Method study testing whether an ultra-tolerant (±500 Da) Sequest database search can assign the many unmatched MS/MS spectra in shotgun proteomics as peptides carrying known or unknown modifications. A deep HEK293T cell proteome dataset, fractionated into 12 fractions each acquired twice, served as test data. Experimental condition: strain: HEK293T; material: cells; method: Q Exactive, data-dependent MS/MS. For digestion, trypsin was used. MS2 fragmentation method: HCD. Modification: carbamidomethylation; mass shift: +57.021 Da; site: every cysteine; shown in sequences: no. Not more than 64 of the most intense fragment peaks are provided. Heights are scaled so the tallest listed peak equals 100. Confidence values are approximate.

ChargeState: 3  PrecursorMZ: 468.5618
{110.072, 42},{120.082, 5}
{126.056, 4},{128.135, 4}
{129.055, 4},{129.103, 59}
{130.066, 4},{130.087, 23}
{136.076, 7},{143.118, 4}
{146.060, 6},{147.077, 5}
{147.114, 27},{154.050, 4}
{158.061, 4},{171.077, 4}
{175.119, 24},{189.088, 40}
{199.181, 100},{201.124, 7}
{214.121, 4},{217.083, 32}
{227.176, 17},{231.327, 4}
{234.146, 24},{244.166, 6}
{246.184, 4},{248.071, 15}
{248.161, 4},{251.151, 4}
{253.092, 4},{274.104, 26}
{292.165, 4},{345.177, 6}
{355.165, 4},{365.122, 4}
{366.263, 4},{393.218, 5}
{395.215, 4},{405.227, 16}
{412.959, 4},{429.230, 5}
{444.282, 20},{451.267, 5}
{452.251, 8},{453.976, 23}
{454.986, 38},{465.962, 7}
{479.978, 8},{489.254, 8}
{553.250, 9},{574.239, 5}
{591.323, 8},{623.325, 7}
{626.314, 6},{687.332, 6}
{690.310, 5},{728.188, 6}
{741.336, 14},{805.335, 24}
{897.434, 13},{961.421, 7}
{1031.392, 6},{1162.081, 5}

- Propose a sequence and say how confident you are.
  ILSEGVDHCM[+15.9949]VK
ID confidence: 99%

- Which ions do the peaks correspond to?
  110.072 -> imm(H); 129.103 -> y(1)-H2O; 130.087 -> y(1)-NH3; 147.114 -> y(1); 199.181 -> a(2); 227.176 -> b(2); 246.184 -> y(2); 274.104 -> int SEG; 393.218 -> y(3); 489.254 -> y(4)-CH4SO; 553.250 -> y(4); 626.314 -> y(5)-CH4SO; 690.310 -> y(5); 741.336 -> y(6)-CH4SO; 805.335 -> y(6); 897.434 -> y(8)-CH4SO; 961.421 -> y(8)

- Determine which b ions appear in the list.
  b2.

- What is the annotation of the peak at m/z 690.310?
  Ion: y(5). m/z: 690.310. Corresponds to the last 5 residues (HCMVK), charge 1+.